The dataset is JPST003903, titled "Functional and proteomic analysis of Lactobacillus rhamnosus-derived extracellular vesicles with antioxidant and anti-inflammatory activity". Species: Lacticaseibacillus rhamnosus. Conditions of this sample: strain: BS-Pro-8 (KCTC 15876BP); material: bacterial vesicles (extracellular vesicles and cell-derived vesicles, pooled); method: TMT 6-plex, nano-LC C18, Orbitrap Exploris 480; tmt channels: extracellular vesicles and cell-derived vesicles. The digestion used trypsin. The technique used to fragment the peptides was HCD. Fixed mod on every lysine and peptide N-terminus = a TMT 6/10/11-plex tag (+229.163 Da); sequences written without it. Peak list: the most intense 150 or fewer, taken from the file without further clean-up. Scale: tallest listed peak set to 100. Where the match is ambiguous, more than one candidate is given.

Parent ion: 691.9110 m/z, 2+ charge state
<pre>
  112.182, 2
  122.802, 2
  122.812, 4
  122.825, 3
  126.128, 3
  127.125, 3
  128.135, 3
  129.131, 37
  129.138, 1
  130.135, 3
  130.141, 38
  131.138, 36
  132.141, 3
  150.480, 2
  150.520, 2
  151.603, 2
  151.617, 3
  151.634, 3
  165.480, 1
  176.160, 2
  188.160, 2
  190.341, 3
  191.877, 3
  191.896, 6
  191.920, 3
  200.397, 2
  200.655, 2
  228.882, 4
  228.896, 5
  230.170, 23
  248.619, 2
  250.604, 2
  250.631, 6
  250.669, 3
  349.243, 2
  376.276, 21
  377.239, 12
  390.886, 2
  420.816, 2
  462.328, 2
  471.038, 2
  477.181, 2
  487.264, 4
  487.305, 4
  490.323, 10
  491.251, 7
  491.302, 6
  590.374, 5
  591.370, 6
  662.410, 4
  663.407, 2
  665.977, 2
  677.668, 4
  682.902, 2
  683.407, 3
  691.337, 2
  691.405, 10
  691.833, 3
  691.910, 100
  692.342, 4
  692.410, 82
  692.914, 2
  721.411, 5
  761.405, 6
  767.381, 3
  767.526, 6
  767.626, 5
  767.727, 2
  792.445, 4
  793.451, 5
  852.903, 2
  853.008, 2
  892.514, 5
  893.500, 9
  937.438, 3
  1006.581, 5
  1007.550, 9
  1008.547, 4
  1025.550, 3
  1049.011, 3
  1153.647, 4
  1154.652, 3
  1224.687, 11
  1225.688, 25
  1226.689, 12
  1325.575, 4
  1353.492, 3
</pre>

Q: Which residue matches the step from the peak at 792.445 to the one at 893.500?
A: The peaks are 101.055 apart, matching threonine (T) with residue mass 101.048.

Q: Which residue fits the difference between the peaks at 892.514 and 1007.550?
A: The gap comes to 115.036. The residue that fits is aspartate (D), residue mass 115.027.

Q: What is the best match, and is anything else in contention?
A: FLTAMVDK - 0.99

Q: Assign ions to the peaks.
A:
376.276,y1
491.302,y2
590.374,y3
721.411,y4
792.445,y5
893.500,y6
1006.581,y7
377.239,b1
490.323,b2
591.370,b3
662.410,b4
793.451,b5
892.514,b6
1007.550,b7
349.243,a1
462.328,a2
682.902,precursor-18^2
691.910,precursor^2
230.170,whole tag
126.128,reporter ion
127.125,reporter ion
128.135,reporter ion
129.131,reporter ion
129.138,reporter ion
130.135,reporter ion
130.141,reporter ion
131.138,reporter ion
132.141,reporter ion 13C
683.407,precursor-18^2 13C
692.410,precursor^2 13C
692.914,precursor^2 13C2
1008.547,b7 13C

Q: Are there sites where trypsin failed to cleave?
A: There are none.